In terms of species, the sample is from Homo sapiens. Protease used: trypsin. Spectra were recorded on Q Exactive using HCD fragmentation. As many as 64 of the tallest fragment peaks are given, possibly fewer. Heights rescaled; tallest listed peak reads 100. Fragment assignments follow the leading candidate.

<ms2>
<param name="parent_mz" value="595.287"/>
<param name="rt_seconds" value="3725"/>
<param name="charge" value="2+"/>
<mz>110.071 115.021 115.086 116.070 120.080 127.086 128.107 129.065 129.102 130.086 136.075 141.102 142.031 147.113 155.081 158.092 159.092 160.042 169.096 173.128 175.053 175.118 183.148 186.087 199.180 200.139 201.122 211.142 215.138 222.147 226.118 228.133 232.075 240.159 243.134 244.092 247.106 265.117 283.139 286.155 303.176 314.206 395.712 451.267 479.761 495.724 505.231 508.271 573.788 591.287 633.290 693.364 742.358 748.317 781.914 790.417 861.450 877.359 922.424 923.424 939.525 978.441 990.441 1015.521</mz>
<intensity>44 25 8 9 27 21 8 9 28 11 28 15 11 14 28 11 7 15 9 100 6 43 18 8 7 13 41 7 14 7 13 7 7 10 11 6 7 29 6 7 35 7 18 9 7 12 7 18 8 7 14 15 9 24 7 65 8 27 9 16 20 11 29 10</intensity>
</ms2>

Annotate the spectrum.
175.12 = y1 +R; 451.27 = y3 +LY; 693.36 = y6 +GQG; 790.42 = y7 +P; 395.71 = y7 2+; 861.45 = y8 +A; 479.76 = y9 2+ +P; 1015.52 = y10 +G; 508.27 = y10 2+; 175.05 = b1 +[+43.0058]-M; 232.08 = b2 +G; 158.09 = y1-NH3; 226.12 = int(GPA); 283.14 = int(PGQ); 136.08 = Imm-Y

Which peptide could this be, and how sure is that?
[+43.0058]-MGPAPGQGLYR
Certainty: 85%

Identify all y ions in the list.
y1, y3, y6, y7, y8, y9 and y10.